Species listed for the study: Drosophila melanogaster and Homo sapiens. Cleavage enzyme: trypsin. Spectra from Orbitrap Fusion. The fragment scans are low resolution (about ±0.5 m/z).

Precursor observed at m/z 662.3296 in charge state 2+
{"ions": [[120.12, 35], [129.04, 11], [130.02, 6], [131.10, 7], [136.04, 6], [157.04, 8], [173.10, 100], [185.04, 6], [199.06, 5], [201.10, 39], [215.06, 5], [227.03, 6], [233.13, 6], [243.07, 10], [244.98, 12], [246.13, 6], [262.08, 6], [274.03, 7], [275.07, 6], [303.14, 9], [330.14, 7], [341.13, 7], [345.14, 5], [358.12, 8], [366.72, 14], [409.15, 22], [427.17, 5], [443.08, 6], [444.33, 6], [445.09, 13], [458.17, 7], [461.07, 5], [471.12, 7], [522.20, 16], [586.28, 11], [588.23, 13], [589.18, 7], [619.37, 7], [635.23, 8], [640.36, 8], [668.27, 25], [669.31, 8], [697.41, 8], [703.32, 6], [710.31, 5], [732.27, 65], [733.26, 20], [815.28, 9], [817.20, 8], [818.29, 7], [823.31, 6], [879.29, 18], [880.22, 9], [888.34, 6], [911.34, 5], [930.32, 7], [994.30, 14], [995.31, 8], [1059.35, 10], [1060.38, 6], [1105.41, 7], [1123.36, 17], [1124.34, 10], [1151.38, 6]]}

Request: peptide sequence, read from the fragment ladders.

Converting the precursor at m/z 662.3296 (2+) to neutral mass gives 1322.645 Da.

y series, reading in from the C-terminus, initial value water plus a proton (19.018):
y2 262.08: +243.06 = a gap that fits D + K/Q, or E + N, or G + W, or R + S (order open)
y3 409.15: +147.07 = possibly F, or M(+15.99)
y4 522.20: +113.05 = L/I
y5 635.23: +113.03 = L/I
y6 732.27: +97.04 = P
y7 879.29: +147.02 = F
y8 994.30: +115.01 = D
y9 1123.36: +129.06 = E
Subtracting the last y ion from MH+: 200.29 = a gap that fits A + E, or L/I + S, or T + V (order open)

We read the b series from the N-terminus, starting from a proton (1.007):
b2 201.10: +200.09 = a gap that fits A + E, or L/I + S, or T + V (order open)
b3 330.14: +129.04 = E
b4 445.09: +114.95 = D

Result: {200.09}EDFPLL{147.07}{243.06}, incomplete where a mass is shown. Any L could be I.

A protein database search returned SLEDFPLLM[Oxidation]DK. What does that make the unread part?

Gap 200.09 -> SL (200.116)
Gap 147.07 -> M[Oxidation] (147.035)
Gap 243.06 -> DK (243.122)
The whole peptide comes to 1322.643 Da, against 1322.645 measured.

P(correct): 0.99
Annotated peaks: immonium F (120.12), y1-H2O (129.04), a2 (173.10), b2 (201.10), y2-NH3 (244.98), y2 (262.08), b3 (330.14), y6^2 (366.72), y3 (409.15), b4-H2O (427.17), b4 (445.09), y4 (522.20), y5 (635.23), y6 (732.27), y6 iso1 (733.26), y7 (879.29), y7 iso1 (880.22), y8 (994.30), y8 iso1 (995.31), y9-H2O (1105.41), y9 (1123.36), y9 iso1 (1124.34)